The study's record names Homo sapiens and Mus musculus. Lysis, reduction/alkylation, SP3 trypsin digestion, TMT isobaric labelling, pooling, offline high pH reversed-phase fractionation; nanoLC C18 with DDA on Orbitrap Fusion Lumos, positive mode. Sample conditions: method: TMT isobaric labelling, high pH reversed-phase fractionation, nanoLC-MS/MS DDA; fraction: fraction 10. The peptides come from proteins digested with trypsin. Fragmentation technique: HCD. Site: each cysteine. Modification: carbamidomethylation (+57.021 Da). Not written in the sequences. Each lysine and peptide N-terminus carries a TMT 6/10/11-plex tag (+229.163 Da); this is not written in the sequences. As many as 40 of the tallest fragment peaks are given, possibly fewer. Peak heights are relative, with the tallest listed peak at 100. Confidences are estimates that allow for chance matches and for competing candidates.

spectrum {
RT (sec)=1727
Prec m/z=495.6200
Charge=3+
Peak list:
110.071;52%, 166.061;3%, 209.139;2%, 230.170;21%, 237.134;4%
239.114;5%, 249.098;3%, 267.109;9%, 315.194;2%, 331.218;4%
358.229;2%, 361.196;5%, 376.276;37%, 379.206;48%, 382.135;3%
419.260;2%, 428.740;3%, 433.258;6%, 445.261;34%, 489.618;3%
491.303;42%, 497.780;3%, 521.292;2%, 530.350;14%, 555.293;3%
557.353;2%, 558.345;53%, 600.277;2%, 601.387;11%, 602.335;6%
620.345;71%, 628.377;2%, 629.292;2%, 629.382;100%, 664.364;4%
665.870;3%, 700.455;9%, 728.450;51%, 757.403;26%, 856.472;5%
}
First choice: TNLAVHEDK (confidence 99%)
PTMs: only the fixed ones; Molecular formula: C59[13C]8H111N15[15N]2O20; Error: -1.3 ppm; Intensity explained: 95%; Cleavages seen: 8 of 8; Measured neutral mass: 1483.838 Da; Order not shown by the fragments: none
Peaks accounted for:
629.382  b4
620.345  y3
558.345  b3
110.071  Imm-H
728.450  b5
379.206  y4++
491.303  y2
376.276  y1
445.261  b2
757.403  y4
230.170  tag ion
530.350  a3
601.387  a4
267.109  int(HE)
700.455  a5
433.258  b6++
602.335  y3-H2O
239.114  int(HE-CO)
856.472  y5
331.218  b1
237.134  int(VH)
249.098  int(HE-H2O)
555.293  b8++
497.780  b7++
428.740  y5++
489.618  precursor-H2O+++
382.135  int(HED)
209.139  int(VH-CO)